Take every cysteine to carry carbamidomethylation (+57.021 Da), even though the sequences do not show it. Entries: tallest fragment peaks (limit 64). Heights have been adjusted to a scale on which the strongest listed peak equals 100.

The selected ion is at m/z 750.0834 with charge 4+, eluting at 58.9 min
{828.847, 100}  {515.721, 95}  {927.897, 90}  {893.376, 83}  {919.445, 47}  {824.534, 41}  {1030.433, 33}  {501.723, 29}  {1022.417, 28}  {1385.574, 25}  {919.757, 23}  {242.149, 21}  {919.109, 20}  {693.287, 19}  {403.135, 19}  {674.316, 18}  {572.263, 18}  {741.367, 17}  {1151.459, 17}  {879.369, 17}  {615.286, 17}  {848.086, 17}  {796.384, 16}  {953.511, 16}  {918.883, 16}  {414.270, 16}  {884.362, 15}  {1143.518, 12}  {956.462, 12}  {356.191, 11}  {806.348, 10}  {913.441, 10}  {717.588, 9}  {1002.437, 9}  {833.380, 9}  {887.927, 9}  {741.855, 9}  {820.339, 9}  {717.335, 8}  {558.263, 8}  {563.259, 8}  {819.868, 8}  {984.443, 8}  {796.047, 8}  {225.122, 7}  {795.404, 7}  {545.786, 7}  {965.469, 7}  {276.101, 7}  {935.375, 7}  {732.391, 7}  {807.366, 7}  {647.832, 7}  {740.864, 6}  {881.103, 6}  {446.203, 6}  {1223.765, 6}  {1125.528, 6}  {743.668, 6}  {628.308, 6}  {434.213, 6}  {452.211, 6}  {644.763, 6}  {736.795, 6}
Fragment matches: 403.14: b4 | 434.21: y3 | 515.72: b9²⁺ | 563.26: y4 | 572.26: b10²⁺ | 615.29: b6 | 644.76: y10²⁺ | 693.29: y11²⁺ | 806.35: y6 | 820.34: y14-NH3²⁺ | 828.85: y14²⁺ | 879.37: y15²⁺ | 893.38: b8 | 918.88: y16-H2O²⁺ | 927.90: y16²⁺ | 984.44: y17²⁺ | 1002.44: a9 | 1022.42: y8 | 1030.43: b9 | 1143.52: b10 | 1151.46: y9 | 1385.57: y11
Likeliest peptide: EGGHIVYDHLPTPSSPHESENEECVR plus a sodium ion in place of a proton (+21.982 Da), site not determined
Certainty: 90%
Not ruled out: none
From protein: Arginase-2, mitochondrial (Arg2, O08691)

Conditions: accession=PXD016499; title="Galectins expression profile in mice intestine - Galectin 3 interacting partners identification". This sample is of Mus musculus origin. Sample details: strain: C57BL/6; material: jejunum enterocytes. The peptides result from digestion with trypsin. Which fragmentation method? HCD.